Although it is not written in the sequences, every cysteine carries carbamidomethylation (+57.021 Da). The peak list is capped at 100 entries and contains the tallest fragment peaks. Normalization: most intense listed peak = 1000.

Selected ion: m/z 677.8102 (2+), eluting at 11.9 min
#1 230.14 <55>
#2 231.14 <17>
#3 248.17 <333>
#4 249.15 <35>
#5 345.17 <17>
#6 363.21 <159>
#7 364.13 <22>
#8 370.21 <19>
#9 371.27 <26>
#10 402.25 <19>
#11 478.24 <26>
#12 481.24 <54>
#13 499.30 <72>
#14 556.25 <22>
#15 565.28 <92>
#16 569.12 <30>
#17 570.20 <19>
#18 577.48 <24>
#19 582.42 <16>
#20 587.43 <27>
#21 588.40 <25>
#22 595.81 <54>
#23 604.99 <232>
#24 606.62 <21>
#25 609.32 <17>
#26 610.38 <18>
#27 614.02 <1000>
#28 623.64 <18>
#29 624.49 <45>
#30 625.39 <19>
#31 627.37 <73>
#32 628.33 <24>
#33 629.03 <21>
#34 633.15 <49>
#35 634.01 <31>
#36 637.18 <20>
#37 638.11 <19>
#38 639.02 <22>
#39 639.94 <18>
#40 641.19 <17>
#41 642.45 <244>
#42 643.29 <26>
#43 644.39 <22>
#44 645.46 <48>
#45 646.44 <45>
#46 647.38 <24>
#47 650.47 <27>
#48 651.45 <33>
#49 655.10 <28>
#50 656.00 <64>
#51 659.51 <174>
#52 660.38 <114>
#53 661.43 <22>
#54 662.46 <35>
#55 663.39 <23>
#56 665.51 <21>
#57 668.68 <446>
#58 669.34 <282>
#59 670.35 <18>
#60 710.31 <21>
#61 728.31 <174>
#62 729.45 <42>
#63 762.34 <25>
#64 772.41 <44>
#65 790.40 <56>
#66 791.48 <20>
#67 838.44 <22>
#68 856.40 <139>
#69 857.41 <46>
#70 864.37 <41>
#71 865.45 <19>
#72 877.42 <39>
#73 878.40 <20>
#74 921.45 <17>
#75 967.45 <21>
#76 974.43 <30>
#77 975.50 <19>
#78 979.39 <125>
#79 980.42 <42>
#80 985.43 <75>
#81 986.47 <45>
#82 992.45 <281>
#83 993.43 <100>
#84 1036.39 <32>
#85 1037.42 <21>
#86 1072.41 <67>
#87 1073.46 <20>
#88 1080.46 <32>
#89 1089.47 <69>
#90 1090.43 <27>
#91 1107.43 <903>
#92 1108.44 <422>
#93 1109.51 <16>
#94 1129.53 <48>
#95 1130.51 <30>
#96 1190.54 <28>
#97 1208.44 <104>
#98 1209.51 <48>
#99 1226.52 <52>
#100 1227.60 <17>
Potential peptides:
1) AGPGSEKYSDDTK	very strong
PTMs: none; Elemental formula: C56H87N15O24; Mass error: +0.7 ppm; Cleavages seen: 12 of 12; Specificity: one end was not made by the enzyme
Peak annotations: y2-H2O = 230.14 | y2 = 248.17 | y3 = 363.21 | y3 iso1 = 364.13 | b5 = 370.21 | y4 = 478.24 | b6-H2O = 481.24 | b6 = 499.30 | y5 = 565.28 | b12^2 or y11-H2O^2 = 604.99 | b7-H2O = 609.32 | y11^2 = 614.02 | b7 = 627.37 | b7 iso1 = 628.33 | y12^2 = 642.45 | precursor-H2O^2 = 668.68 | y6-H2O = 710.31 | y6 = 728.31 | y6 iso1 = 729.45 | a8 = 762.34 | b8-H2O = 772.41 | b8 = 790.40 | b8 iso1 = 791.48 | y7-H2O = 838.44 | y7 = 856.40 | y7 iso1 = 857.41 | b9 = 877.42 | b9 iso1 = 878.40 | y8-H2O = 967.45 | b10-H2O = 974.43 | y8 = 985.43 | y8 iso1 = 986.47 | b10 = 992.45 | b10 iso1 = 993.43 | y9 = 1072.41 | y9 iso1 = 1073.46 | b11-H2O = 1089.47 | b11 = 1107.43 | b11 iso1 = 1108.44 | y10 = 1129.53 | y10 iso1 = 1130.51 | b12-H2O = 1190.54 | b12 = 1208.44 | y11 = 1226.52 | y11 iso1 = 1227.60

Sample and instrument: Acquisition details: instrument Orbitrap Fusion ETD, fragmentation CID. Fragment tolerance: 0.5 m/z. Material: synthetic peptides.